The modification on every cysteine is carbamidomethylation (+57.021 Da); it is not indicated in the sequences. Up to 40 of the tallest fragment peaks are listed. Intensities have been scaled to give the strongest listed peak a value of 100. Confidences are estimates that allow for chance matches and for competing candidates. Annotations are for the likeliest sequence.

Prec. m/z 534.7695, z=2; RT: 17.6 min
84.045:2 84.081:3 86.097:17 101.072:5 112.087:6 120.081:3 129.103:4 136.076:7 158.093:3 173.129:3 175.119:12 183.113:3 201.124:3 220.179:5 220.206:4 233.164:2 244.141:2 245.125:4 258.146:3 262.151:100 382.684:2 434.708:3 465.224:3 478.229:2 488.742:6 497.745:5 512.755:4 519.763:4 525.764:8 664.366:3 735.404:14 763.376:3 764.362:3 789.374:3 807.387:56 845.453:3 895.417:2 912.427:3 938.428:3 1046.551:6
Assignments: nothing assigned
Proposed sequence: unknown

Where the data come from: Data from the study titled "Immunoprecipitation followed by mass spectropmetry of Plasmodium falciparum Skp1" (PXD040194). Sample: Plasmodium falciparum 3D7. Proteins were proteolysed with trypsin. Setup: Q Exactive HF, HCD.